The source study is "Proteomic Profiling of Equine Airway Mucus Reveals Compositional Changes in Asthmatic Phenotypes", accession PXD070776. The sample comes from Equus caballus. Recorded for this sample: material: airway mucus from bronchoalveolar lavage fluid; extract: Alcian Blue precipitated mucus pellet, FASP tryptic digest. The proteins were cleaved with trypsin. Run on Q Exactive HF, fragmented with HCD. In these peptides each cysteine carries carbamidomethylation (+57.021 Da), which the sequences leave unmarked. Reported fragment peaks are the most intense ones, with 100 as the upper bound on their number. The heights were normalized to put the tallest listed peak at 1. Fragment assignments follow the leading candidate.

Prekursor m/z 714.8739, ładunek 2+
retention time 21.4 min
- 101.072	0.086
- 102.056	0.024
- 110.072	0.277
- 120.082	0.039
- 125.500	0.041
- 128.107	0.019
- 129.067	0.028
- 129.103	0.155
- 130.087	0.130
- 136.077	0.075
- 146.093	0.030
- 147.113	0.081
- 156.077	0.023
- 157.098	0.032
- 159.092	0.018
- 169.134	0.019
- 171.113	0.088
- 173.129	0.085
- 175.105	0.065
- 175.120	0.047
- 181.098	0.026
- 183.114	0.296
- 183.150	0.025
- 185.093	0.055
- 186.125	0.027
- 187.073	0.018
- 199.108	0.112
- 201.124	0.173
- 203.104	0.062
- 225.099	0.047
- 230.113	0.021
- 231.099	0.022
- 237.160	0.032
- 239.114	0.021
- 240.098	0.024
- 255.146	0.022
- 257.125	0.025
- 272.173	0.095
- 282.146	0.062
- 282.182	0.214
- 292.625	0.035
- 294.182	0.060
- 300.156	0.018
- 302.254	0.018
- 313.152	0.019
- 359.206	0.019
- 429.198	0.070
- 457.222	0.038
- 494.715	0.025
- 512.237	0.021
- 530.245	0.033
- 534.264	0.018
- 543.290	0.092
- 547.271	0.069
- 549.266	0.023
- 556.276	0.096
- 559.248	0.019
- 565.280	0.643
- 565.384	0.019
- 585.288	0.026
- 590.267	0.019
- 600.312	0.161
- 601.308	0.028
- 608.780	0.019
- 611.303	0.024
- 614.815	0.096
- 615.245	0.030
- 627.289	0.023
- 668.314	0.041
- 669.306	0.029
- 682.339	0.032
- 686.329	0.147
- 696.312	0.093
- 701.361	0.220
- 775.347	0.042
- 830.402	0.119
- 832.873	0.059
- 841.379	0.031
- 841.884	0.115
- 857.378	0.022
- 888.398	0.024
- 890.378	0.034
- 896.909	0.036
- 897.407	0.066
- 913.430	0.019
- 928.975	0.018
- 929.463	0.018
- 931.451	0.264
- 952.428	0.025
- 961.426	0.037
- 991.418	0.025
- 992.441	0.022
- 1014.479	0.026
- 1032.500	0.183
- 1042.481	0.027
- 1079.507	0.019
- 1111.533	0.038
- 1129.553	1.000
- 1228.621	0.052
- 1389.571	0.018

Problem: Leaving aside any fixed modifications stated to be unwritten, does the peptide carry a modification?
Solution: Nope.

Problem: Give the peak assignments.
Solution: 1129.55 (y11) | 565.28 (y11²⁺) | 183.11 (b2-H2O) | 931.45 (y9) | 701.36 (y7) | 282.18 (b3-H2O) | 1032.50 (y10) | 201.12 (b2) | 600.31 (y6) | 830.40 (y8) | 199.11 (internal PT) | 556.28 (y11-H2O²⁺) | 614.82 (y12²⁺) | 272.17 (y2) | 543.29 (y5) | 171.11 (internal PT-CO) | 173.13 (a2) | 429.20 (internal PTTE) | 203.10 (internal TT) | 282.15 (internal PTT-H2O) | 185.09 (internal PS) | 1228.62 (y12) | 175.12 (y1) | 1111.53 (y11-H2O) | 457.22 (y9-H2O²⁺) | 530.25 (internal PTTET) | 157.10 (internal PS-CO) | 181.10 (internal PT-H2O) | 102.06 (imm E) | 231.10 (internal TE) | 255.15 (y2-NH3) | 359.21 (y3) | 300.16 (internal PTT)

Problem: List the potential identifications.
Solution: VTVPTTETGPSSPR (0.99)

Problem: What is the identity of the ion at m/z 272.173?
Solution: m/z 272.173 is due to y2, that is, the last 2 residues (PR), charge 1+.